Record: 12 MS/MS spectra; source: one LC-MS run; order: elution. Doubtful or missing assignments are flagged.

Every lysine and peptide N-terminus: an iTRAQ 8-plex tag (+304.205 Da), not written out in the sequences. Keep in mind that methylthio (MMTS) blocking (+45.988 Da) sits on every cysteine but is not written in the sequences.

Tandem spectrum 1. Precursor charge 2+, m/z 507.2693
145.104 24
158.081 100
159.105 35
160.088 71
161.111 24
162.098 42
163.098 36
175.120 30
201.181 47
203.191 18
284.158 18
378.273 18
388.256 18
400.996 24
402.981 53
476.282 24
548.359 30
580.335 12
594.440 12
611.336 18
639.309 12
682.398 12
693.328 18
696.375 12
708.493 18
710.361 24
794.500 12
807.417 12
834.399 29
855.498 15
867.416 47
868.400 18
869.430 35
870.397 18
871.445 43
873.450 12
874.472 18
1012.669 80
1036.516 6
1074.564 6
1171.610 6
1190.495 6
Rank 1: none found
Measured neutral mass: 1012.524 Da

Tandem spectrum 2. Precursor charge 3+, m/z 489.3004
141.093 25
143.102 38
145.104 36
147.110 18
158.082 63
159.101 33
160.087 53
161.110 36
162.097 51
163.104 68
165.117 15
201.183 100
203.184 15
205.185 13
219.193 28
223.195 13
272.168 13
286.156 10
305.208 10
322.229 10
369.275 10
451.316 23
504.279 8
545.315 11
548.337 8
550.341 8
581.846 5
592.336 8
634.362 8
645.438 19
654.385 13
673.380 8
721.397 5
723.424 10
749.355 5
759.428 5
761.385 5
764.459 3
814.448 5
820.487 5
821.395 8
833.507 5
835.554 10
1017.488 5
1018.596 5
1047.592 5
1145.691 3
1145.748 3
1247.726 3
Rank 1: unassigned
Measured neutral mass: 1464.879 Da

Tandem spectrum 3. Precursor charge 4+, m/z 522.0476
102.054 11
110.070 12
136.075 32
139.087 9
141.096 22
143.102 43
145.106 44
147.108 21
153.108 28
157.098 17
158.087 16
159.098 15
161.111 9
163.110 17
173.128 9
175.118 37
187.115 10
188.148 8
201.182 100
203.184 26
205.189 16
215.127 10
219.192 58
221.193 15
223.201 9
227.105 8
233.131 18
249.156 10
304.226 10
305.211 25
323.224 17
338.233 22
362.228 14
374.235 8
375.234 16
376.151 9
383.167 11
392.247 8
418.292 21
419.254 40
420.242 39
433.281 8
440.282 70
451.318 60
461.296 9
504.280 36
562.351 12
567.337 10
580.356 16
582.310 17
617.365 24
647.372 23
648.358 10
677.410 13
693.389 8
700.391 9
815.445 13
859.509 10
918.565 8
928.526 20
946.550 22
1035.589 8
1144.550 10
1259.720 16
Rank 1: no reliable match
Measured neutral mass: 2084.161 Da

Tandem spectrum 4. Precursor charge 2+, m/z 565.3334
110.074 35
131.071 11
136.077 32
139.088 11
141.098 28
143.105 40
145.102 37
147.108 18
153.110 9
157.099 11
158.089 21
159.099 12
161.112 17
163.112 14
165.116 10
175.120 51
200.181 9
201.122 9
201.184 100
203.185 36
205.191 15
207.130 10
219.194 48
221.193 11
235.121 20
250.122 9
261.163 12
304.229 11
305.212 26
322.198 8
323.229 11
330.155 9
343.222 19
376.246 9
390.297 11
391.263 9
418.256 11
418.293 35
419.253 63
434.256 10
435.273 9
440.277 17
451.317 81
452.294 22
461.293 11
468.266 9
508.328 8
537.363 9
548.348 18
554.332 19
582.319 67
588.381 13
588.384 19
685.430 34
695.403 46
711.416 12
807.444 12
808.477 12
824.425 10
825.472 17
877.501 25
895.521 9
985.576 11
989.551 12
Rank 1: no confident match
Measured neutral mass: 1128.652 Da

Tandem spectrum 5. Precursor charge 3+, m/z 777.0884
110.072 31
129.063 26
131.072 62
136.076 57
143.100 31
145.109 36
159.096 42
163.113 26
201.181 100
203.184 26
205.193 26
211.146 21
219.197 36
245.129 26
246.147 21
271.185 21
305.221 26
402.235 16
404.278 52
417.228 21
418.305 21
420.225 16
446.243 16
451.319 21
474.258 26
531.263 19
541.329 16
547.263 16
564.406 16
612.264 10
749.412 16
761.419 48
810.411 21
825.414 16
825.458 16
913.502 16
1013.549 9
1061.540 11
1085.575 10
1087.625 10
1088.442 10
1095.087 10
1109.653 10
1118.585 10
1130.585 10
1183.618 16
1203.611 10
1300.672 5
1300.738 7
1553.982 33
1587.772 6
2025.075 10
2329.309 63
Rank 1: not identified
Measured neutral mass: 2328.243 Da

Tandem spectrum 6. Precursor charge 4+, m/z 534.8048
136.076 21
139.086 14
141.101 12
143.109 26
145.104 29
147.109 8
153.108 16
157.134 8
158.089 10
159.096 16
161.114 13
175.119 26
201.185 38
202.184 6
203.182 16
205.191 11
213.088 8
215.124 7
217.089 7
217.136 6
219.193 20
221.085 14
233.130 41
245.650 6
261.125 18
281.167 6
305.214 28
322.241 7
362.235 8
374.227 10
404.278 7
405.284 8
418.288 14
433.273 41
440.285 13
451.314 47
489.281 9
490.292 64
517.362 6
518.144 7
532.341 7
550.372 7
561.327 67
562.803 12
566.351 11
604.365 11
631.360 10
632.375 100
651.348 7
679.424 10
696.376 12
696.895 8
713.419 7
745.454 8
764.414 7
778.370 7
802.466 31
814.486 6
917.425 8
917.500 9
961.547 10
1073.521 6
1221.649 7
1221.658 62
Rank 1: GQALQGELEAALEAK, 0.45
Measured neutral mass: 2135.190 Da
Matched peaks: b1 362.235, y4-NH3^2 374.227, y1 451.314, b2 490.292, b3 561.327, b5 802.466

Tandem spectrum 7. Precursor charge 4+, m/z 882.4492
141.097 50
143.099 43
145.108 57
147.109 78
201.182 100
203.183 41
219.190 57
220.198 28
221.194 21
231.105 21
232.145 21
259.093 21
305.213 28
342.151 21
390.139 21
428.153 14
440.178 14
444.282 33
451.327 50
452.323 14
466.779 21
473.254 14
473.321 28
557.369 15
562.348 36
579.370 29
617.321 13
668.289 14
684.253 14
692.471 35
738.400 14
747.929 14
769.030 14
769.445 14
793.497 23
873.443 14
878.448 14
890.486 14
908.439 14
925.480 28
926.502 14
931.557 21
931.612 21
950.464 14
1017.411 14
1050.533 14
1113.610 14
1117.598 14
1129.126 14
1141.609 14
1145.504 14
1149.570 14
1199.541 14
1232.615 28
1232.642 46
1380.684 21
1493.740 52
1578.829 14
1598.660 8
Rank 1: none found
Measured neutral mass: 3525.768 Da

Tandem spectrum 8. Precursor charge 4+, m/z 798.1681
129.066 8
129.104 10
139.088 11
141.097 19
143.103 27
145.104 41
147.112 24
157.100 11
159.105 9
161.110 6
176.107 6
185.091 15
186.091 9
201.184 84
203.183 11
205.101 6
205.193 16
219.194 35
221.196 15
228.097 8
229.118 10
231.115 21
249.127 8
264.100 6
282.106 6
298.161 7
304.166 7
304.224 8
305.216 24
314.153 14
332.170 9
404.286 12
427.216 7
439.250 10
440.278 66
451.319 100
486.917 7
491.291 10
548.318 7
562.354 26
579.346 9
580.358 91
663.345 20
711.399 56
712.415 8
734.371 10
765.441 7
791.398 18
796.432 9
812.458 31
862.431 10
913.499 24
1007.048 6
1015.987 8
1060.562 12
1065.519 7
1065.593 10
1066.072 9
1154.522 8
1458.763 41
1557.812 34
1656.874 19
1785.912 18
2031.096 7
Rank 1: no confident match
Measured neutral mass: 3188.643 Da

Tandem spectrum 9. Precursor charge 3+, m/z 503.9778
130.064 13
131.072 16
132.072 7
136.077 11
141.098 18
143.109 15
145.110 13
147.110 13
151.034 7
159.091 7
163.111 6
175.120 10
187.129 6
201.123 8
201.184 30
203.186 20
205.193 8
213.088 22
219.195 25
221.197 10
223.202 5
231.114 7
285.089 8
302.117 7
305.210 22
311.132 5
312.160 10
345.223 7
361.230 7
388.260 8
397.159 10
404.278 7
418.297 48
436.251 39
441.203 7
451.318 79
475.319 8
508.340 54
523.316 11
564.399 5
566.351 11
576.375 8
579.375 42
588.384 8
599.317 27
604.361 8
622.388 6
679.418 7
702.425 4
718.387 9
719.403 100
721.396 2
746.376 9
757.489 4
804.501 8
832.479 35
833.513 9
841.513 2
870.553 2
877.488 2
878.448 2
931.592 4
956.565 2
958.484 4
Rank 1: LWDLVAGK, 0.85
Modified residues: only the fixed ones
Monoisotopic mass: 1508.9176 Da
Share of listed intensity explained: 42%
Measured neutral mass: 1508.912 Da
Order taken from the database: W2-D3
Matched peaks: W immonium 159.091, cleaved tag 305.210, b1 418.297, y1 451.318, y2 508.340, y3 579.375, b3 719.403, b4 832.479

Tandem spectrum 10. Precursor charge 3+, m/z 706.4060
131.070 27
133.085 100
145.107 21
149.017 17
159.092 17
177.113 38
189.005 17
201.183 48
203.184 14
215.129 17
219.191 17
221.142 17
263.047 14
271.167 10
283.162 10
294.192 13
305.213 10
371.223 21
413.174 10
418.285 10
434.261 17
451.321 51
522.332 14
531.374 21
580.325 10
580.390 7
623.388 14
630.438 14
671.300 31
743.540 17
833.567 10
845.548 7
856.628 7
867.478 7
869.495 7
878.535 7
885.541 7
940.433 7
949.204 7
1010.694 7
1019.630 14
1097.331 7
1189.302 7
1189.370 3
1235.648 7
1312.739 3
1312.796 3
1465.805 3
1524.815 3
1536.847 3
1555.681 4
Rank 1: none found
Measured neutral mass: 2116.196 Da

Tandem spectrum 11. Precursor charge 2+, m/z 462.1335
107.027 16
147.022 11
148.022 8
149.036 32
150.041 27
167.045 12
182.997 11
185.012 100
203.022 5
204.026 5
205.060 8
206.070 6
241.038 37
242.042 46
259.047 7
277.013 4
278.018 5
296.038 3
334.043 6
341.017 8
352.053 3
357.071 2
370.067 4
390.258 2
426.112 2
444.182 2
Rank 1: not identified
Measured neutral mass: 922.252 Da

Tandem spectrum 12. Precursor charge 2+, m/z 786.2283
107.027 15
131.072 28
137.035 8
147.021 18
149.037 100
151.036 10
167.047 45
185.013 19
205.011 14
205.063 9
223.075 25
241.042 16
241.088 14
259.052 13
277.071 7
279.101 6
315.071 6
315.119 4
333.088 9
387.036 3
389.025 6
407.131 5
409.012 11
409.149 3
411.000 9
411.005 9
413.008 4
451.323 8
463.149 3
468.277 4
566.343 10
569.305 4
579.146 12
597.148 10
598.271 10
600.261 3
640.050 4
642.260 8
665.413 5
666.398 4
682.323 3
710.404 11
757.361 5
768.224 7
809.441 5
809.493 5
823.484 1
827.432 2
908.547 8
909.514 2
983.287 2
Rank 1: unassigned
Measured neutral mass: 1570.442 Da

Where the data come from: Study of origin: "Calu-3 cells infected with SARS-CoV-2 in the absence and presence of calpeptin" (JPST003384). The sample under study is from Homo sapiens. The sample: strain: Calu-3; material: cells. The digest was prepared with trypsin. Which instrument? TripleTOF 5600.